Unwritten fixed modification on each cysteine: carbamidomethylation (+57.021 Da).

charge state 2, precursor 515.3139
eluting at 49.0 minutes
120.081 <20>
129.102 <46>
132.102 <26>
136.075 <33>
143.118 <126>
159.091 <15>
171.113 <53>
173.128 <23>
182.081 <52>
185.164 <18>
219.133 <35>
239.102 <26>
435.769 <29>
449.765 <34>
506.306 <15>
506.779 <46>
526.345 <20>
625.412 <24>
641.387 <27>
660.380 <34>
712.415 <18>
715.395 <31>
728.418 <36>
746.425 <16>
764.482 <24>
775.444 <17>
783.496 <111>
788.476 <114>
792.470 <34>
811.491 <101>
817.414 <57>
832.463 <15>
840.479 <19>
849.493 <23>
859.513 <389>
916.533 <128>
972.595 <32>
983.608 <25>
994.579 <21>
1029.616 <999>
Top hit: GLAKRVWSL
Posterior probability: 0.99
Mods: none
Molecular formula: C48H80N14O11
Intensity explained: 73%
Backbone bonds with an ion: 8 of 8
Residues whose order the peaks leave open: none
Marked peaks:
132.10 → y1+
143.12 → a2+
159.09 → immonium W
171.11 → b2+
219.13 → y2+
449.77 → b8++
506.31 → precursor-H2O++
526.35 → b5+
625.41 → b6+
660.38 → y5+
783.50 → a7+
788.48 → y6+
811.49 → b7+
859.51 → y7+
972.60 → y8+
1029.62 → precursor+

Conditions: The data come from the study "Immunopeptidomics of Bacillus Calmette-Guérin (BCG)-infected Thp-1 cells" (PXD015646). Experimental condition: organism: Homo sapiens infected with Mycobacterium bovis BCG; strain: THP-1; material: macrophage-like cells (PMA-differentiated); treatment: infection with BCG-GFP; extract: HLA class I-bound peptides (W6/32 immunoprecipitation); fraction: pooled odd HPLC fractions. Peptides analyzed as is, no protease digest. Measurements were performed with Orbitrap Fusion Lumos as the instrument.